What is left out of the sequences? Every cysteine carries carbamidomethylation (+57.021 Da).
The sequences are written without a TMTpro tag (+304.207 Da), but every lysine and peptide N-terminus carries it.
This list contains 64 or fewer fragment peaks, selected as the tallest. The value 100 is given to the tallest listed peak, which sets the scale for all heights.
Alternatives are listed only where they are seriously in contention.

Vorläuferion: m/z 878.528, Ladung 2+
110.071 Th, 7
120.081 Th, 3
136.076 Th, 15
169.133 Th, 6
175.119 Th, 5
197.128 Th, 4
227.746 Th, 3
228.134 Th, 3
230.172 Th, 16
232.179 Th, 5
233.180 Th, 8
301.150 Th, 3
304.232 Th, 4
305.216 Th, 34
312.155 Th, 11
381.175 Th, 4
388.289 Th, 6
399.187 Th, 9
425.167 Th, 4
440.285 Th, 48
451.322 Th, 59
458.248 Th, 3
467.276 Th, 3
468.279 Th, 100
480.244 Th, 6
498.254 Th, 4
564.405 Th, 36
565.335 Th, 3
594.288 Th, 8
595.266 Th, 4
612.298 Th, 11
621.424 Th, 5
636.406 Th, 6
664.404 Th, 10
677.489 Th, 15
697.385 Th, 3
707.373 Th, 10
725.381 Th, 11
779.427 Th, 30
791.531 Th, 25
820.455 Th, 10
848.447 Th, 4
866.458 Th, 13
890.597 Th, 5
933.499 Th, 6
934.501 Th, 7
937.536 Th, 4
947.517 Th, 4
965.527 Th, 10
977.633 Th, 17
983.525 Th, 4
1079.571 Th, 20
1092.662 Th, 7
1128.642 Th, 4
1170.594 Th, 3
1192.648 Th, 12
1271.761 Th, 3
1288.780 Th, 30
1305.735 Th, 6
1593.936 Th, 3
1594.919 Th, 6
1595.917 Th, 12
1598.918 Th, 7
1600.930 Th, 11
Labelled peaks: [(451.32, "y1 +K"), (564.41, "y2 +L"), (677.49, "y3 +I"), (791.53, "y4 +N"), (890.60, "y5 +V"), (977.63, "y6 +S"), (1092.66, "y7 +N(deam)"), (1288.78, "y9 +PV"), (468.28, "b1 +Y"), (565.34, "b2 +P"), (664.40, "b3 +V"), (779.43, "b4 +N(deam)"), (866.46, "b5 +S"), (965.53, "b6 +V"), (1079.57, "b7 +N"), (1192.65, "b8 +I"), (1305.74, "b9 +L"), (1271.76, "y9-17"), (848.45, "b5-18"), (947.52, "b6-18"), (440.29, "a1"), (636.41, "a3"), (937.54, "a6"), (169.13, "internal-PV-28"), (197.13, "internal-PV"), (228.13, "internal-NI"), (301.15, "internal-SVN"), (312.16, "internal-PVN(deam)"), (399.19, "internal-PVN(deam)S"), (498.25, "internal-PVN(deam)SV"), (612.30, "internal-PVN(deam)SVN"), (136.08, "Imm-Y"), (305.22, "tag ion")]
Candidate: YPVN(deam)SVNILK
Confidence in the match: almost certain, 99%
Modified residues: deamidation on N4
Calculated monoisotopic mass: 1755.0428 Da
Explained intensity: 75%
Bonds covered: 9 of 9
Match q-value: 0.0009
Source protein: T-complex protein 1 subunit alpha (TCP1, P17987)
Taxon: Homo sapiens
Measured neutral mass: 1755.041 Da
Order taken from the database: none

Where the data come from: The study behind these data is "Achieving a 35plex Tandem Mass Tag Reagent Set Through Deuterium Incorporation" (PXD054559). The sample analysed here came from Homo sapiens. Sample conditions: material: cells. Protein cleavage by trypsin. The fragments were produced by HCD.